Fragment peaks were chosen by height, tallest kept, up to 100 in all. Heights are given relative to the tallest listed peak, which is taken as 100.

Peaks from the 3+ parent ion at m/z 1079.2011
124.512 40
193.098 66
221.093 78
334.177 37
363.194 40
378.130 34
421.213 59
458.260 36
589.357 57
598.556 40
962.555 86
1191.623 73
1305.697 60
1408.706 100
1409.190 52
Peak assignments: y3 +TDK = 363.194, y5 +LI = 589.357, y8 +PYI = 962.555, y10 +ND = 1191.623, b2 +GY = 221.093, b3 +I = 334.177, b4 +S = 421.213, y4-H2O = 458.260, a2 = 193.098
Rank 1: GYISPYM[+15.9949]ITDTDKMEAVLNDPYILITDK - possible, 45%; else GYISPYMITDTDKM[+15.9949]EAVLNDPYILITDK - possible, 45%
Protein match: Chaperonin GroEL (groEL, A0A8S0XW11)
Residues: 196-223
Observed mass: 3234.581 Da

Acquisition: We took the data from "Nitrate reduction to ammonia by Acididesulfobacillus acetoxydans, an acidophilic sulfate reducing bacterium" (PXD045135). Taxon: Acididesulfobacillus acetoxydans. Sample conditions: strain: DSM 29876; material: cells; medium: anoxic basal medium with glycerol and yeast extract; time: mid-exponential phase; treatment: nitrate as electron acceptor (20 mM nitrate). Protein digestion was performed with trypsin. Precursors were fragmented using HCD; instrument: Orbitrap Exploris 480.